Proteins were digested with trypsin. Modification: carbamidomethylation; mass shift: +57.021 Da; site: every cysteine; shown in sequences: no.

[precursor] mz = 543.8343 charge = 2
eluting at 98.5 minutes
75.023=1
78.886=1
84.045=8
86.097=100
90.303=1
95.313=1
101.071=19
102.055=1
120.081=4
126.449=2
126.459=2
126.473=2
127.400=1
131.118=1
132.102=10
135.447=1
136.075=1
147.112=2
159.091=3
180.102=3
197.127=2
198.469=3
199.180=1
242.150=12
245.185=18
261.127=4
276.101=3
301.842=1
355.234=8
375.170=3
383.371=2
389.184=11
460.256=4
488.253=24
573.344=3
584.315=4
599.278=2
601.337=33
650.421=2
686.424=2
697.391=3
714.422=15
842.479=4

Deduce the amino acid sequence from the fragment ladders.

The precursor's neutral mass is 1085.654 Da, given m/z 543.8343 and charge 2+.

The b series is read from the N-terminus and starts from a proton (1.007):
b2 261.127: +260.120 = tentatively L/I + M(+15.99), or P + Y, order unknown
b3 389.184: +128.057 = Q
b4 488.253: +99.069 = V
b5 601.337: +113.084 = L/I
b6 714.422: +113.085 = L/I
b7 842.479: +128.057 = Q
MH+ - H2O - last b ion: 226.17 = tentatively L/I + L/I

Sequence with mass gaps: <260.120>QVLLQ<226.17>. Any L could be I.

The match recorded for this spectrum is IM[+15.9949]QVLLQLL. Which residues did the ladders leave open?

- IM[+15.9949]: calculated 260.119, observed 260.120
- LL: calculated 226.168, observed 226.17
Its calculated mass is 1085.652 Da, and the precursor gives 1085.654.

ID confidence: very high, 99%
Ion assignments:
ion	m/z
y(1)+	132.102
y(2)+	245.185
b(2)+	261.127
b(3)+	389.184
b(4)+	488.253
b(5)+	601.337
b(6)+	714.422
b(7)+	842.479
y(3)-H2O+	355.234
b(2)-CH4SO+	197.127
b(5)-NH3+	584.315
b(6)-CH4SO+	650.421
b(6)-NH3+	697.391
a(4)+	460.256
a(5)+	573.344
a(6)+	686.424
int LQ	242.150
int M[+15.9949]Q	276.101
int M[+15.9949]QV	375.170
Imm-Q-NH3	84.045
Imm-L/I	86.097
Imm-Q	101.071